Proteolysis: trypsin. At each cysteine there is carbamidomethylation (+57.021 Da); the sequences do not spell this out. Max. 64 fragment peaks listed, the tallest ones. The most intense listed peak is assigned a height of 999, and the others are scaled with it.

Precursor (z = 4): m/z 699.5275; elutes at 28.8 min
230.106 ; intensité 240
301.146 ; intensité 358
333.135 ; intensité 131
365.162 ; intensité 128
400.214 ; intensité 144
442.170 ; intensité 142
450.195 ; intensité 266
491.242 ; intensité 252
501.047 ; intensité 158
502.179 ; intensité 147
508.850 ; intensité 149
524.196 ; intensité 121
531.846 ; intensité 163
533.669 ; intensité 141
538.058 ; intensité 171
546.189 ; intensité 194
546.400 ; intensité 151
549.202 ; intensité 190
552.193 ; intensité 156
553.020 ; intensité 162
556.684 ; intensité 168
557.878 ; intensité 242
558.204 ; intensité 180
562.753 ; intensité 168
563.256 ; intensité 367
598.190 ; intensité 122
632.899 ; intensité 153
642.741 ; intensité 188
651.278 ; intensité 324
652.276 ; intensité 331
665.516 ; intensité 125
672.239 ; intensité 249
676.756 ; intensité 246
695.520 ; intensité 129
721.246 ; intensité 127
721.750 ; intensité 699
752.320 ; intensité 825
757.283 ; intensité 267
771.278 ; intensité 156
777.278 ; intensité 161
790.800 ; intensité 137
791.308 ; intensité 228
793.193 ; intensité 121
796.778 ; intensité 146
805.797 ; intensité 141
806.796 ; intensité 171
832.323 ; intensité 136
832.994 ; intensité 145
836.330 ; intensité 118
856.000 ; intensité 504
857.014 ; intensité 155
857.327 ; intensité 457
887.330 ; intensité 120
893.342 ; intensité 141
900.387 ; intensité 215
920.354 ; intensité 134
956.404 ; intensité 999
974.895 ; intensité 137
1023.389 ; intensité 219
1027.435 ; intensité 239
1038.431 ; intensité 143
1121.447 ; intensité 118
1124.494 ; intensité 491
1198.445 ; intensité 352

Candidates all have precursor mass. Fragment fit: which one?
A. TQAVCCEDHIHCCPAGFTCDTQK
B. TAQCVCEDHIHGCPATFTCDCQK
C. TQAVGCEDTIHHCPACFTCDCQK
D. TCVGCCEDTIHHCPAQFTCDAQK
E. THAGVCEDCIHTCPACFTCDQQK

Option A: TQAVCCEDHIHCCPAGFTCDTQK. How many b and y ions does each candidate match? 17 for A, 4 for B, 5 for C, 0 for D and 0 for E.

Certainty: almost certain
Peak labels: 301.146 = b3, 400.214 = b4, 450.195 = y7++, 491.242 = y4, 557.878 = b13+++, 562.753 = y10++, 632.899 = b16+++, 651.278 = y5, 752.320 = y6, 791.308 = y13++, 832.323 = y20+++, 856.000 = y21+++, 920.354 = b15++, 956.404 = y8, 1027.435 = y9, 1038.431 = y17++, 1124.494 = y10, 1198.445 = y19++